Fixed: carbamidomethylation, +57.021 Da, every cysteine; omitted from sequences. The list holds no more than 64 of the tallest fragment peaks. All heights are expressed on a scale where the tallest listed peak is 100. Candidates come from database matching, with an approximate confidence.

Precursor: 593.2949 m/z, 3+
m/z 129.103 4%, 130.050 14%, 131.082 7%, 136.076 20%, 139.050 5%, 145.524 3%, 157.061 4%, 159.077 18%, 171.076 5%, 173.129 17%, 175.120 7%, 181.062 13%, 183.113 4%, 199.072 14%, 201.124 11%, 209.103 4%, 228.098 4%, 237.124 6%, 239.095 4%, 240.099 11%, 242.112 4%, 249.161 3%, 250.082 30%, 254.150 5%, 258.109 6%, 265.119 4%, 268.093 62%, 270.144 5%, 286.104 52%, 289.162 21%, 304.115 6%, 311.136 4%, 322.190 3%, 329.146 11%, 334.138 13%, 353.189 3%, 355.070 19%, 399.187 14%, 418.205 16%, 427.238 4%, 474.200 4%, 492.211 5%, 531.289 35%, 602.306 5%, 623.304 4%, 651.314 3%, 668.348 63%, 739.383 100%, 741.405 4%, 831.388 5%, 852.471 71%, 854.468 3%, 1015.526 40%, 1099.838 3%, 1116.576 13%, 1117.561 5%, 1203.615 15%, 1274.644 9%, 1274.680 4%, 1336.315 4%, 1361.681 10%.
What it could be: {"(+42.01)-SSSLSASTYLAHIENR": "99%"}
Mods: acetylation on the N-terminus
Monoisotopic mass: 1776.8642 Da
Precursor mass error: -0.8 ppm
Explained intensity: 70%
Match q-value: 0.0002
Precursor neutral mass: 1776.863 Da
What each peak is:
y1 +R	175.120
y2 +N	289.162
y3 +E	418.205
y4 +I	531.289
y5 +H	668.348
y6 +A	739.383
y7 +L	852.471
y8 +Y	1015.526
y9 +T	1116.576
y10 +S	1203.615
y10++	602.306
y11 +A	1274.644
y12 +S	1361.681
b1 +(+42.01)-S	130.050
b3 +SS	304.115
y5-NH3	651.314
b2-H2O	199.072
b3-H2O	286.104
b4-H2O	399.187
internal SA-CO	131.082
internal SA	159.077
internal SL-CO	173.129
internal SL-H2O	183.113
internal SL	201.124
internal AH	209.103
internal TY-CO	237.124
internal TY	265.119
internal LAH	322.190
imm(Y)	136.076

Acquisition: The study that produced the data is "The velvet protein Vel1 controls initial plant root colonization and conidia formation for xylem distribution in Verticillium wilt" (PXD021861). Sample: Verticillium dahliae JR2. Sample conditions: strain: JR2; material: mycelium; medium: potato dextrose medium; time: 72 h growth; extract: GFP-Trap affinity pull-down. enzyme=trypsin. Instrument: Q Exactive HF. Charge deconvolution was applied to those fragments whose charge was readable.